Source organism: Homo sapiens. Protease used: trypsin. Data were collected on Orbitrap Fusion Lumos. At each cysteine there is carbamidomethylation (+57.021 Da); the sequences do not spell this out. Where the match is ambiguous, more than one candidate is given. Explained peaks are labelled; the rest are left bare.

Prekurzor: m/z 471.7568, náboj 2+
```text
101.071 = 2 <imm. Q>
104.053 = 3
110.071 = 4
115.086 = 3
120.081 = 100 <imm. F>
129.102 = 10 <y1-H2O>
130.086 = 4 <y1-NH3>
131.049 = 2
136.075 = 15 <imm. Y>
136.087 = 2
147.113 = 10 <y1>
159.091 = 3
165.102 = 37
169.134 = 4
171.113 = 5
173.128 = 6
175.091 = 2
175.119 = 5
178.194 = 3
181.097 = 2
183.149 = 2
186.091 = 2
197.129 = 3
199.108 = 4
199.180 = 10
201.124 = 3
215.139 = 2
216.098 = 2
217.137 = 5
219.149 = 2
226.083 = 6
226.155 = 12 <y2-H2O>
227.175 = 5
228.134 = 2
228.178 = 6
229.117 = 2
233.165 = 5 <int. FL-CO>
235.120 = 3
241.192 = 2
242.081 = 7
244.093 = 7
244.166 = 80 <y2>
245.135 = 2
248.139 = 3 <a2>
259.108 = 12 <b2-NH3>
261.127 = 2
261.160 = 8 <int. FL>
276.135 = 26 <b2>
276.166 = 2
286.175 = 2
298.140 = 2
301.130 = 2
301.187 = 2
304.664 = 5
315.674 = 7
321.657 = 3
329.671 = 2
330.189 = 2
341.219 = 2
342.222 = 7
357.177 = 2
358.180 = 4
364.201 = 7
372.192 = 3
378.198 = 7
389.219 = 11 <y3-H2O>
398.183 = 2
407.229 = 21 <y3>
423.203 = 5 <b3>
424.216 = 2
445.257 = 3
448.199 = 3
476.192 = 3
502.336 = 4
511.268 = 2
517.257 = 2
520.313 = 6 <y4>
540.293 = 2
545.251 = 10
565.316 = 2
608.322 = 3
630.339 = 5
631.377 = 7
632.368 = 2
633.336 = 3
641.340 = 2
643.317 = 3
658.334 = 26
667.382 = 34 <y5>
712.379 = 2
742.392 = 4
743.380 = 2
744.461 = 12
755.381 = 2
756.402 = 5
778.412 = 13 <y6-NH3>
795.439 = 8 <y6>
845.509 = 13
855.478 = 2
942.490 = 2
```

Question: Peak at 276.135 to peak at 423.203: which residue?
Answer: The step is 147.068; phenylalanine (F) has residue mass 147.068 and matches it.

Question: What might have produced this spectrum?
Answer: FQFLYPK (confident)

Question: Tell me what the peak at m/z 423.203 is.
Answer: At m/z 423.203 the ion is b3, which denotes the first 3 residues (FQF), charge 1+.

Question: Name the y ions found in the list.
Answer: y1, y2, y3, y4, y5 and y6.

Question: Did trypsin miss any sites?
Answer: No.